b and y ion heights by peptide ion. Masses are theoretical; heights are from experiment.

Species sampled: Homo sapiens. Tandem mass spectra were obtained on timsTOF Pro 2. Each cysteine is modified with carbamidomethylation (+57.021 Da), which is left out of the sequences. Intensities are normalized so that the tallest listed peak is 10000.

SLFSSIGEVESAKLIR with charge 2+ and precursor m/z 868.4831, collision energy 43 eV
288.203 / 4099 (y2), 348.192 / 6724 (b3), 401.287 / 3770 (y3), 522.256 / 6885 (b5)
529.382 / 3606 (y4), 600.419 / 10000 (y5), 635.340 / 1803 (b6), 687.451 / 2131 (y6)
692.361 / 5410 (b7), 816.494 / 3770 (y7), 915.562 / 5903 (y8), 1044.605 / 4753 (y9)
1101.626 / 8359 (y10), 1214.710 / 1639 (y11), 1301.742 / 3279 (y12), 1388.774 / 3442 (y13)
1448.763 / 6724 (b14), 1535.843 / 1968 (y14), 1561.847 / 3606 (b15)

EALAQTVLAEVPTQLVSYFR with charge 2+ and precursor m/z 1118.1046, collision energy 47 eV
314.171 / 7915 (b3), 322.187 / 3333 (y2), 485.251 / 7222 (y3), 513.267 / 6665 (b5)
572.283 / 10000 (y4), 614.314 / 6528 (b6), 671.351 / 6807 (y5), 713.383 / 7085 (b7)
784.435 / 6113 (y6), 826.467 / 5835 (b8), 897.504 / 8613 (b9), 1013.541 / 5415 (y8)
1026.547 / 5972 (b10), 1110.594 / 8613 (y9), 1125.615 / 6113 (b11), 1209.663 / 5137 (y10)
1338.705 / 1389 (y11), 1409.742 / 1528 (y12), 1451.774 / 2778 (b14), 1522.826 / 6250 (y13)

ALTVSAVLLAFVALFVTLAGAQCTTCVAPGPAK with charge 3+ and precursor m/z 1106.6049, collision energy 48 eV
469.277 / 7827 (y5), 639.382 / 4565 (y7), 755.466 / 4783 (b8), 1161.539 / 10000 (y11)
1417.656 / 5220 (y14), 1488.693 / 9565 (y15)

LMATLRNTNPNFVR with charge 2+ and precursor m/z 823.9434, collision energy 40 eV
316.169 / 1250 (b3), 417.217 / 2749 (b4), 421.256 / 1875 (y3), 535.299 / 3250 (y4)
632.352 / 7749 (y5), 686.402 / 2749 (b6), 746.394 / 1625 (y6), 961.485 / 1625 (y8)
1015.535 / 6499 (b9), 1117.586 / 10000 (y9), 1226.631 / 1500 (b11), 1472.768 / 2625 (b13)

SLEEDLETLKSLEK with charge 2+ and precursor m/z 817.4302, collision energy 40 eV
276.155 / 1644 (y2), 330.166 / 6714 (b3), 459.209 / 3289 (b4), 476.271 / 3289 (y4)
574.235 / 8218 (b5), 604.366 / 5205 (y5), 687.320 / 6987 (b6), 717.451 / 6577 (y6)
816.362 / 1644 (b7), 818.498 / 10000 (y7), 947.541 / 5479 (y8), 1060.625 / 3699 (y9)
1158.589 / 1370 (b10), 1175.652 / 3013 (y10), 1245.621 / 1370 (b11), 1304.694 / 5479 (y11)
1433.737 / 4521 (y12), 1487.748 / 1644 (b13)

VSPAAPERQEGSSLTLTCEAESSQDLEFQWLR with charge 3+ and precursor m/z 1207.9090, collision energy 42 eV
288.203 / 1887 (y2), 426.235 / 1887 (b5), 474.282 / 4150 (y3), 602.341 / 2264 (y4)
749.409 / 1887 (y5), 869.408 / 5474 (y14(2+)), 949.423 / 9624 (y15(2+)), 1106.563 / 4150 (y8)
1107.521 / 4150 (b21(2+)), 1209.586 / 8682 (b12), 1234.621 / 2075 (y9), 1258.582 / 2264 (b24(2+))
1321.654 / 2075 (y10), 1372.638 / 3774 (b26(2+)), 1437.159 / 10000 (b27(2+)), 1510.693 / 1887 (b28(2+))
1574.722 / 2075 (b29(2+)), 1669.783 / 4717 (y29(2+))

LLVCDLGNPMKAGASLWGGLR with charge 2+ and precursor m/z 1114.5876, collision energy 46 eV
402.246 / 2245 (y4), 601.301 / 4897 (b5), 771.407 / 6123 (b7), 788.441 / 2245 (y7)
916.500 / 2245 (y9), 1115.632 / 4285 (y11), 1312.675 / 10000 (b12), 1343.725 / 2041 (y13)

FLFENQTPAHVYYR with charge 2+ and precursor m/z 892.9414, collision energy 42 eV
261.160 / 5669 (b2), 338.182 / 6919 (y2), 408.228 / 1833 (b3), 501.246 / 10000 (y3)
537.271 / 1083 (b4), 600.314 / 2917 (y4), 651.314 / 2167 (b5), 737.373 / 3667 (y5)
779.372 / 2000 (b6), 808.410 / 2333 (y6), 880.420 / 833 (b7), 905.463 / 7915 (y7)
1006.510 / 4500 (y8), 1048.510 / 4583 (b9), 1134.569 / 3333 (y9), 1185.569 / 2917 (b10)
1248.612 / 1833 (y10), 1284.637 / 1000 (b11), 1377.655 / 917 (y11), 1447.700 / 833 (b12)
1524.723 / 2417 (y12), 1610.764 / 917 (b13)